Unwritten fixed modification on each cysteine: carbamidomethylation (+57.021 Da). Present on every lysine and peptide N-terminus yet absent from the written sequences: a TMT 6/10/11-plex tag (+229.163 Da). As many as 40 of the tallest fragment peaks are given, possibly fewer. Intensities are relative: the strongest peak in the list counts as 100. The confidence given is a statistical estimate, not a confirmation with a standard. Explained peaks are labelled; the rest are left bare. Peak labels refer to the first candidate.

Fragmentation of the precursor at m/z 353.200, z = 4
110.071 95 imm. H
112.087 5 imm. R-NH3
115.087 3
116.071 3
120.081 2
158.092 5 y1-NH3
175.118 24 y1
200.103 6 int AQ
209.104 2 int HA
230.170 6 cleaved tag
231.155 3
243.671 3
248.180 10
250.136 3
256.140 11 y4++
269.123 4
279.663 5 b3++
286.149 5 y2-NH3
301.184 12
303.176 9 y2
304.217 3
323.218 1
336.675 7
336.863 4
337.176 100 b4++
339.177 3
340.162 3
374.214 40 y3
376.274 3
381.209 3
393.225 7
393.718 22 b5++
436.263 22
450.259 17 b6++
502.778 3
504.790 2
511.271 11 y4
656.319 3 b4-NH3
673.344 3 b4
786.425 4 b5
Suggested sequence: GRDDLLHAQR, 99%
Mods: only the fixed ones
Molecular formula: C56[13C]4H101N20[15N]O18
Intensity explained: 78%
Bond coverage: 7 of 9
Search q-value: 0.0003
Protein's organism: Qipengyuania flava
Precursor neutral mass: 1408.771 Da

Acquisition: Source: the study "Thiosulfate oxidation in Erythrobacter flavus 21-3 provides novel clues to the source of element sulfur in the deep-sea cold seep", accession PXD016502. The sample is from Qipengyuania flava. The peptides result from digestion with trypsin. Run on Q Exactive Plus, fragmented with HCD.